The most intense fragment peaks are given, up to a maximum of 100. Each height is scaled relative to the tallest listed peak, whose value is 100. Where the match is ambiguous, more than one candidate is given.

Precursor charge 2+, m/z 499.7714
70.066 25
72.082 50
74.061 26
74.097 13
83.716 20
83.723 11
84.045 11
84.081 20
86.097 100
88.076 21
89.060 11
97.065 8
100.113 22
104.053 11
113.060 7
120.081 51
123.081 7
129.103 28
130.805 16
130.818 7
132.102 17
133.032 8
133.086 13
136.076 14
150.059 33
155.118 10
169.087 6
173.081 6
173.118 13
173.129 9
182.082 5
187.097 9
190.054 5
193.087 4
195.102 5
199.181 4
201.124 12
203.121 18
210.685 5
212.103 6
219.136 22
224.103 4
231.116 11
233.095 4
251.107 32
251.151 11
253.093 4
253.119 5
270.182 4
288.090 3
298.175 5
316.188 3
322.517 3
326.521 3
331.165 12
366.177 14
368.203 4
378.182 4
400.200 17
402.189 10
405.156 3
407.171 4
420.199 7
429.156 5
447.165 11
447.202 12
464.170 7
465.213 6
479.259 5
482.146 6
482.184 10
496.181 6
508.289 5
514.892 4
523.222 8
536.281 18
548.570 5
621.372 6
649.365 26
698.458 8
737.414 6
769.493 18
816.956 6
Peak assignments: 150.06 -> y(1) +M, 251.11 -> y(2) +T, 251.15 -> b(2) +LH, 366.18 -> b(3) +D, 479.26 -> b(4) +I, 536.28 -> b(5) +G, 649.37 -> b(6) +I, 233.10 -> y(2)-H2O, 316.19 -> b(6)-H2O++, 508.29 -> a(5), 621.37 -> a(6), 270.18 -> int GIV, 72.08 -> imm V, 74.06 -> imm T, 86.10 -> imm L/I, 104.05 -> imm M
Rank 1: LHDIGIVTM (prob. 99%)
Modified residues: none
Calculated mass: 997.5267 Da
Precursor mass error: +1.6 ppm
Share of listed intensity explained: 34%
Cleavages seen: 7 of 8
Protein: Adenosine deaminase 2 (ADA2, Q9NZK5)
Position in protein: 113-121
Protein's organism: Homo sapiens

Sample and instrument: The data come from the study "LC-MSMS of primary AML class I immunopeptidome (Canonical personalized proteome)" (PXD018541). Organism(s): Homo sapiens. The study sought tumor-specific antigens for an anti-leukemia vaccine by deep profiling of MHC class I-presented peptides from primary acute myeloid leukemia samples of 19 patients. Immunopeptidomes were searched against personalized canonical proteomes derived from each patient's RNA sequencing. One patient sample was expanded as a xenograft tumor in immunodeficient mice. No digest: the peptides were measured without adding a protease. The instrument used was Q Exactive HF.